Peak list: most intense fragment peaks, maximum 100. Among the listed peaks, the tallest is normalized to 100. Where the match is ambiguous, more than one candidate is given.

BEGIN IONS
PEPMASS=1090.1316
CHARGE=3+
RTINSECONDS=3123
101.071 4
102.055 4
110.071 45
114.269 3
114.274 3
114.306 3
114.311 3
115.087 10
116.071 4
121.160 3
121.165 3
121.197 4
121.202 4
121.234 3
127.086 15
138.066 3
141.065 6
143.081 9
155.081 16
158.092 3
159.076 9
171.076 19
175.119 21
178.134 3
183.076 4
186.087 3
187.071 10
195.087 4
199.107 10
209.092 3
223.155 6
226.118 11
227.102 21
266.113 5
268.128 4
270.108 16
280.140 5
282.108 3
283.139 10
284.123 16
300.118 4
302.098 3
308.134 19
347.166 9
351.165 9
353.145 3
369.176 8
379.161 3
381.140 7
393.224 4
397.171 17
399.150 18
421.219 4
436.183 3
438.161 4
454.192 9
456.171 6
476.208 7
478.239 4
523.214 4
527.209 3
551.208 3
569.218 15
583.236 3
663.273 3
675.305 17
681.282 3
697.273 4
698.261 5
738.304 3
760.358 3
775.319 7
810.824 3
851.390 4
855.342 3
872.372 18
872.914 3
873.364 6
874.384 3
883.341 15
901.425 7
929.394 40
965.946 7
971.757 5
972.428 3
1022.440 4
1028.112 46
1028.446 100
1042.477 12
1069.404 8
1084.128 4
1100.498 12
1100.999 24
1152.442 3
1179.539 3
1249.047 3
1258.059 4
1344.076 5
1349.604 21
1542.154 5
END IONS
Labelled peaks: [(101.07, "imm Q"), (102.06, "imm E"), (110.07, "imm H"), (158.09, "y1-NH3"), (159.08, "a2"), (175.12, "y1"), (187.07, "b2"), (266.11, "int(GPE-H2O)"), (268.13, "int(P[Oxidation]GP)"), (270.11, "int(PGD)"), (282.11, "b3-H2O"), (283.14, "int(GPQ)"), (284.12, "int(GPE)"), (300.12, "b3"), (302.10, "int(EGD)"), (308.13, "int(P[Oxidation]GH)"), (347.17, "y3"), (379.16, "y7-H2O^2"), (397.17, "int(EP[Oxidation]GP)"), (399.15, "int(PEGD)"), (421.22, "int(LP[Oxidation]GH)"), (436.18, "b5-H2O"), (454.19, "b5"), (456.17, "int(PGDEG)"), (476.21, "y4"), (478.24, "int(P[Oxidation]GHIG)"), (527.21, "int(PEGDQ)"), (569.22, "int(P[Oxidation]GPEGD)"), (583.24, "b6"), (675.31, "y13^2"), (760.36, "y15^2"), (775.32, "y7"), (855.34, "y8-NH3"), (872.37, "y8"), (872.91, "y17^2"), (883.34, "b9"), (901.43, "y18^2"), (929.39, "y9"), (965.95, "y19^2"), (1028.11, "y31^3"), (1028.45, "y31^3+i"), (1042.48, "y10"), (1069.40, "b11"), (1084.13, "precursor-H2O^3"), (1100.50, "y22^2"), (1101.00, "y22^2+i"), (1179.54, "y11"), (1249.05, "y25-NH3^2"), (1349.60, "y13")]
What it could be:
1. GEP[Oxidation]GPEGDQGEPGDEGPQGLP[Oxidation]GHIGPP[Oxidation]GEEGDR [0.70]

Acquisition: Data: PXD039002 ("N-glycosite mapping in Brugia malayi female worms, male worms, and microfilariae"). Derived from Brugia malayi. Experimental condition: material: microfilariae; time: microfilariae; treatment: PNGase F deglycosylation in 18O water; extract: total tryptic peptides (no enrichment). The protein sample was treated with trypsin for digestion. Instrument: Q Exactive, HCD.